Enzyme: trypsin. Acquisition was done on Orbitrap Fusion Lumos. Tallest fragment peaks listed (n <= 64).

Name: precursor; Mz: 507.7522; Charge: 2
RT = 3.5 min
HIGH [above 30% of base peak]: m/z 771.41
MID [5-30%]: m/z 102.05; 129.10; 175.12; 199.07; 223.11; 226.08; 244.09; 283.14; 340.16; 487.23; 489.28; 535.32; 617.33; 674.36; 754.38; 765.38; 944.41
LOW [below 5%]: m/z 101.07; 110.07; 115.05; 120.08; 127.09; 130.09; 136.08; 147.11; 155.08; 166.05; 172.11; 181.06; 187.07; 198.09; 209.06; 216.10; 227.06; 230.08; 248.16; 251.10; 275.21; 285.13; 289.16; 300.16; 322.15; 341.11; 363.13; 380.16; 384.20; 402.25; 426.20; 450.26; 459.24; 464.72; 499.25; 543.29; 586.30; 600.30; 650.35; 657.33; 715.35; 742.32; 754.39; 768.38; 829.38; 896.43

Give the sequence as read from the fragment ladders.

The precursor's neutral mass is 1013.490 Da, given m/z 507.7522 and charge 2+.

Reading from the C-terminal end, the y series starts at water plus a proton (19.018):
y1 175.12: +156.10 = R
y2 289.16: +114.04 = N
y3 402.25: +113.09 = L/I
y4 489.28: +87.03 = S
y5 617.33: +128.05 = Q
y6 674.36: +57.03 = G
y7 771.41: +97.05 = P
From the final y ion to the whole peptide (MH+): 243.09 = a gap, perhaps D + Q, or E + N, or G + W

These steps get as far as [243.09]PGQSLNR, leaving the gaps open. L stands for leucine or isoleucine, which have the same mass.

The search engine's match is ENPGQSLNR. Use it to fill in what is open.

- EN: calculated 243.086, observed 243.09
The whole peptide comes to 1013.489 Da, against 1013.490 measured.

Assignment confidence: very strong, 99%
Peak assignments: imm Q (101.07), a_1 (102.05), internal PG-CO (127.09), internal PG (155.08), y_1 (175.12), a_2 (216.10), b_2-H2O (226.08), b_2-NH3 (227.06), b_2 (244.09), internal PGQ (283.14), y_2 (289.16), y_5-H2O++ (300.16), y_3 (402.25), y_4 (489.28), y_5-NH3 (600.30), y_5 (617.33), y_6-NH3 (657.33), y_6 (674.36), y_7-NH3 (754.38), y_7 (771.41)